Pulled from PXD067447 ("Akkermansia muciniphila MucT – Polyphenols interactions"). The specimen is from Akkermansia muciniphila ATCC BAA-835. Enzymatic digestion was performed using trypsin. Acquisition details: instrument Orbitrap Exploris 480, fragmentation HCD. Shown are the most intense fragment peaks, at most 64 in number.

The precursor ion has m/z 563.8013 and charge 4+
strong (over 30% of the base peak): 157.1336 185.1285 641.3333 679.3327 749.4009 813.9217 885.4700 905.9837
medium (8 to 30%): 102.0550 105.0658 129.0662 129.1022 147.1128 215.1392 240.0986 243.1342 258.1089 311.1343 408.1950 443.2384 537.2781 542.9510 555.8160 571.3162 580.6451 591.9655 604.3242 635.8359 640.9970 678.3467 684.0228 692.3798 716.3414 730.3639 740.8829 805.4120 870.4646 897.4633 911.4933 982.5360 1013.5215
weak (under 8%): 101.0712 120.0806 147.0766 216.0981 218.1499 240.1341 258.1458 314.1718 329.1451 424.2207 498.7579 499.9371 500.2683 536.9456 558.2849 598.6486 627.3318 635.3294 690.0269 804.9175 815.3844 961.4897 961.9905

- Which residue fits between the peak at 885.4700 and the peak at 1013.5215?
  The difference is 128.0515, which corresponds to glutamine (Q), residue mass 128.0586.

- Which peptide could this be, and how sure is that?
  ALEQALENIEKQPGYRHQK
Est. probability: 99%

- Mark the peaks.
  a2 157.1336
y7 885.4700
b2 185.1285
y13^2 813.9217
y15^2 905.9837
y12^2 749.4009
y1-18 129.1022
internal-EQ-18 240.0986
internal-EQA-18 311.1343
y14^2 870.4646
y15^3 604.3242
y10^2 635.8359
y14^3 580.6451
y7^2 443.2384
y13-17^2 805.4120
Imm-E 102.0550
y11^2 692.3798
y12-17^2 740.8829
y13^3 542.9510
y1 147.1128
internal-EQ 258.1089
internal-LE-28 215.1392
y9^2 571.3162
internal-LE 243.1342
y8 1013.5215
y15-17^2 897.4633
y13-18^2 804.9175
Imm-Q 101.0712
y17^3 690.0269
y8-17^2 498.7579
b3 314.1718
y12^3+i 500.2683
y12^3 499.9371
internal-EQA 329.1451
y2-17 258.1458

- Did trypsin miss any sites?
  No cut occurred after K11 and R16, so the count is 2.

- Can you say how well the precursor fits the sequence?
  The calculated m/z comes out at 563.8000, for an error of +2.3 ppm.

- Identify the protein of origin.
  Glycosyl transferase family 51 (Amuc_2122, B2UPQ3), residues 330 to 348.